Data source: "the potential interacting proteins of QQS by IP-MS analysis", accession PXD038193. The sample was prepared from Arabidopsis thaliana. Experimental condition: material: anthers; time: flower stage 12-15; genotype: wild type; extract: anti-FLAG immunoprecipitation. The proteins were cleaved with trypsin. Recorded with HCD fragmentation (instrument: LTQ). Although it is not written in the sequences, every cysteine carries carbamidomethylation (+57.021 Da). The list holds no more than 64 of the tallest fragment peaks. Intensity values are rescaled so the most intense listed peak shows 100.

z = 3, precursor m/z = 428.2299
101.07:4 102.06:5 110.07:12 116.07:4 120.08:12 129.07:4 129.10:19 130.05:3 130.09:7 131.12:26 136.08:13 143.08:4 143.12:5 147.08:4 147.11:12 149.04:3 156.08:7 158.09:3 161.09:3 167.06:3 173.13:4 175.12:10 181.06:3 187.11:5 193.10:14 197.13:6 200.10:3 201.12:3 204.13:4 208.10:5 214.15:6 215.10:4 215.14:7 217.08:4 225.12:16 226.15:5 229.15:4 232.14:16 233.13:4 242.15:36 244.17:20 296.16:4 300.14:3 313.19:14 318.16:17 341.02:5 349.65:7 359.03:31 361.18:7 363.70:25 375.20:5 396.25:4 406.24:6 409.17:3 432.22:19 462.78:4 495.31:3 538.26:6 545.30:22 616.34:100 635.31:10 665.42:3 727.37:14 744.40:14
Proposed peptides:
1) ENDIRPISNPK (high, 90%)
Theoretical neutral mass: 1281.6677 Da; Mass error: +0.1 ppm; Bonds covered: 4 of 10; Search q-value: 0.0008; Measured neutral mass: 1281.668 Da; Residues the ladder does not order: E1-D3, R5-N9
Ions assigned: y1 147.11 | y2 244.17 | y7++ 406.24 | y8++ 462.78 | y1-H2O 129.10 | y1-NH3 130.09 | y2-H2O 226.15 | a1 102.06